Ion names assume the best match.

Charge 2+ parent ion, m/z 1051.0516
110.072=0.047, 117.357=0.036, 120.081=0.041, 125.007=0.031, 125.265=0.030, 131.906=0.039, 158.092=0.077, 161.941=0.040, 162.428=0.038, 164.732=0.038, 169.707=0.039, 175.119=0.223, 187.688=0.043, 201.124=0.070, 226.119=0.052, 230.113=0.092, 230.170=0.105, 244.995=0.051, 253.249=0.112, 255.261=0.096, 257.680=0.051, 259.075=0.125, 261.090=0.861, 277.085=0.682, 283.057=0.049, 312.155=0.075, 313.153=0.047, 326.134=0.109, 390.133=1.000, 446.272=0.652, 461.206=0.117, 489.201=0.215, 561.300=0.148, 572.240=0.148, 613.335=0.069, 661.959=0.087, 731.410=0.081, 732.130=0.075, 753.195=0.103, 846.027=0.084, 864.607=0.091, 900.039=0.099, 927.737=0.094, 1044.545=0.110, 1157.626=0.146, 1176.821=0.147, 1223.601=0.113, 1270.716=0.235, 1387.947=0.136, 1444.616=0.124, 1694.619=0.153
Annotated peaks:
175.119  y1
446.272  y4
561.300  y5
731.410  y7
1044.545  y10
1157.626  y11
1270.716  y12
261.090  b2
390.133  b3
489.201  b4
158.092  y1-17
326.134  b3-64
572.240  b5-18
461.206  a4
201.124  int VT
230.113  int TQ
259.075  int M[+15.9949]E-18
277.085  int M[+15.9949]E
Interpretation: [+42.0106]-AM[+15.9949]EVTQILLNAQAVDASLR (confidence 99%)
Modifications: acetylation on the N-terminus and oxidation on M2
Calculated monoisotopic mass: 2100.0885 Da
Mass error: +0.1 ppm
Intensity explained: 68%
Source protein: Importin subunit beta-1 (KIW84_070679, A0A9D4ZUS0)

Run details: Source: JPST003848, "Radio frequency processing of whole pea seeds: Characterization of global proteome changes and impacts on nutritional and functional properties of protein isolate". In terms of species, the sample is from Lathyrus oleraceus subsp. oleraceus. Yellow pea seeds were treated with radio frequency processing and the protein isolate was analysed by TMT-labelled global proteomics. Runs are fractions of two TMT plexes; the mixed conditions are labelled within each run. Proteins were subjected to digestion with trypsin. The peptides were measured on Q Exactive.